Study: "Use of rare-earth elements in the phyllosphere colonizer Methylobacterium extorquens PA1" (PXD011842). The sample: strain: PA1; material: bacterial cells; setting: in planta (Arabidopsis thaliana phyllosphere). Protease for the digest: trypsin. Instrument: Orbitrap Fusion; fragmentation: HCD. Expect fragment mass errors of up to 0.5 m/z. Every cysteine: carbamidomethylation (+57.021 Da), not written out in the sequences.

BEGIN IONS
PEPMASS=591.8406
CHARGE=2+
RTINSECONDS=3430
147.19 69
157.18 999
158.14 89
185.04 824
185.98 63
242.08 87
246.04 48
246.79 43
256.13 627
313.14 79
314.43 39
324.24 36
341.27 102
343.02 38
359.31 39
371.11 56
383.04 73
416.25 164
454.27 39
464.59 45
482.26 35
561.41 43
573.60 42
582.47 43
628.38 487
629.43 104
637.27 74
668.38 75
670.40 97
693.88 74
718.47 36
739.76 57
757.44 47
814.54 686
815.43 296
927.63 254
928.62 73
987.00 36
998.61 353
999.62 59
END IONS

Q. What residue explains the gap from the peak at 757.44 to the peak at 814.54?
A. They sit 57.10 apart, and that matches glycine (G) (residue mass 57.02).

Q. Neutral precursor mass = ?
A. The neutral mass is 1181.667 Da, from (m/z − 1.00728) × 2.

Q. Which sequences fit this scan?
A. AIALGEPDGLVK
Match probability: 0.99

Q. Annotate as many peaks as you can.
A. 147.19 (y1), 157.18 (a2), 185.04 (b2), 246.04 (y2), 256.13 (b3), 341.27 (a4 or y3-18), 359.31 (y3), 416.25 (y4), 464.59 (y9^2+), 628.38 (y6), 629.43 (y6 iso1), 757.44 (y7), 814.54 (y8), 815.43 (y8 iso1), 927.63 (y9), 928.62 (y9 iso1), 998.61 (y10), 999.62 (y10 iso1)

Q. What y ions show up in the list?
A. y1, y2, y3, y4, y6, y7, y8, y9 and y10.

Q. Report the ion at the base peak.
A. The ion observed at m/z 157.18 is a2. It represents the first 2 residues (AI), charge 1+, minus CO.